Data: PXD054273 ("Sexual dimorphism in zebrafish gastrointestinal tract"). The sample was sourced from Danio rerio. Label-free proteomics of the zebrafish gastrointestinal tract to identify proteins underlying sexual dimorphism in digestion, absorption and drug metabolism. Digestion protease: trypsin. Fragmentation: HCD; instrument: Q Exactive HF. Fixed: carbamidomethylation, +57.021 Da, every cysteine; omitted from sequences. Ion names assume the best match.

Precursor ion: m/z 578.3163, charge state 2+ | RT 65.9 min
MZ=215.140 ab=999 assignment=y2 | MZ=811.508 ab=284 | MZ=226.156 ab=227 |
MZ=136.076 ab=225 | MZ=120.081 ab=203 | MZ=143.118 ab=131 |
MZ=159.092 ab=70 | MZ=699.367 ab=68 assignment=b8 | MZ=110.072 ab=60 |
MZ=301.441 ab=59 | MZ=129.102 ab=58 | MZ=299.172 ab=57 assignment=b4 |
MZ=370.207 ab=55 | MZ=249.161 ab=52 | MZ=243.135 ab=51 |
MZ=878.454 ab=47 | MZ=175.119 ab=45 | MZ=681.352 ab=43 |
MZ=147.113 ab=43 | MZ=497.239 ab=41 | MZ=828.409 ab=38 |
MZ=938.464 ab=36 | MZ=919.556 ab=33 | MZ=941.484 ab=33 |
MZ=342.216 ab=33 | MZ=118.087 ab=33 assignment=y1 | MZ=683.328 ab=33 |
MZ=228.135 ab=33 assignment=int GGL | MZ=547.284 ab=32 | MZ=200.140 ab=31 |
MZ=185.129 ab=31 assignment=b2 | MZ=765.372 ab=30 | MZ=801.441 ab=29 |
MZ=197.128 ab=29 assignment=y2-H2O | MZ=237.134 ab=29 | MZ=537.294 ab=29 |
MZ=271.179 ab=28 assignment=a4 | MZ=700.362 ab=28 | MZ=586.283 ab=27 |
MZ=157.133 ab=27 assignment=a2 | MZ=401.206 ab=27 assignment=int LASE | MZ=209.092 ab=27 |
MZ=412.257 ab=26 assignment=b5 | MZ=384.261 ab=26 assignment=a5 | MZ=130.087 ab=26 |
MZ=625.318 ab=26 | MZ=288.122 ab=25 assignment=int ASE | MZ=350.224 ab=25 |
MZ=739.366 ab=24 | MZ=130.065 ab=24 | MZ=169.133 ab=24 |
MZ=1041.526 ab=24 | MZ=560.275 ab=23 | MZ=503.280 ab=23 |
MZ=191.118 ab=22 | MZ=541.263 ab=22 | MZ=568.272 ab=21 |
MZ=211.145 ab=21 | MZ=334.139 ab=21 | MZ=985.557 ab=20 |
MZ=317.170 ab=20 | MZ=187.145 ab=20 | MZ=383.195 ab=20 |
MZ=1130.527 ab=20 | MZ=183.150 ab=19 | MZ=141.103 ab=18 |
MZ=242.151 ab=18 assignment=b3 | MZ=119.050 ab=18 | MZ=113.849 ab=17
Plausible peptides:
* IAGGLASELEPV (high, 99%)
Mods: none; Monoisotopic mass: 1154.6183 Da; Mass error: -0.2 ppm; Backbone bonds with an ion: 7 of 11; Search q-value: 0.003; Protein: Apolipoprotein A-II (apoa2, B3DFP9); Taxon: Danio rerio; Precursor neutral mass: 1154.618 Da; Specificity: one end was not made by the enzyme